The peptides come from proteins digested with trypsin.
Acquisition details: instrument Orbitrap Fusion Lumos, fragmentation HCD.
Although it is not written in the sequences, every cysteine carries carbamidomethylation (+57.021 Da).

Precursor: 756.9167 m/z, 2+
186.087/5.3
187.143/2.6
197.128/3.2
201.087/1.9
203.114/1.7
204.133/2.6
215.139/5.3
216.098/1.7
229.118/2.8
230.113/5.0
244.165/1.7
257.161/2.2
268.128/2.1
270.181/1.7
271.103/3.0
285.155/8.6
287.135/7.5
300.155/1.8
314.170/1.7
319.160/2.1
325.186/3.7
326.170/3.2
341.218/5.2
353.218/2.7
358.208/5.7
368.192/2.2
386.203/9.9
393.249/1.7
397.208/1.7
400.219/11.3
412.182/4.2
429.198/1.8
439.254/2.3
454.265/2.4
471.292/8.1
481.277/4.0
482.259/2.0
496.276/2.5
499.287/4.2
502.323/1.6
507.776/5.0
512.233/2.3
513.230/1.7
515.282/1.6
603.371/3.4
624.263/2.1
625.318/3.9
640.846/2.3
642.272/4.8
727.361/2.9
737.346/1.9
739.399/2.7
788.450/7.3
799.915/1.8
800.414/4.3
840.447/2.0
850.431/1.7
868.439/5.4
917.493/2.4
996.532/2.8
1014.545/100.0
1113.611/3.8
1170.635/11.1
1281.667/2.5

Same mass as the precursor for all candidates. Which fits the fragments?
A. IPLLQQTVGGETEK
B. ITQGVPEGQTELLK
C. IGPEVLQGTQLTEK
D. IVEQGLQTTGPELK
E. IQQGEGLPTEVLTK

Selected: B, ITQGVPEGQTELLK. Counting the matched b and y ions gives 0 for A, 11 for B, 2 for C, 0 for D and 0 for E.

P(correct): 0.99
Matched peaks: 186.087 [internal QG]; 187.143 [a_2+]; 197.128 [b_2-H2O+]; 215.139 [b_2+]; 230.113 [internal TQ]; 285.155 [internal QGV]; 287.135 [internal TQG]; 325.186 [b_3-H2O+]; 326.170 [b_3-NH3+]; 386.203 [internal TQGV]; 400.219 [b_4+]; 412.182 [internal PEGQ]; 471.292 [a_5+]; 481.277 [b_5-H2O+]; 482.259 [b_5-NH3+]; 499.287 [b_5+]; 502.323 [y_4+]; 507.776 [y_9++]; 513.230 [internal PEGQT]; 603.371 [y_5+]; 640.846 [y_12-H2O++]; 642.272 [internal PEGQTE]; 788.450 [y_7+]; 917.493 [y_8+]; 996.532 [y_9-H2O+]; 1014.545 [y_9+]; 1113.611 [y_10+]; 1170.635 [y_11+]; 1281.667 [y_12-NH3+]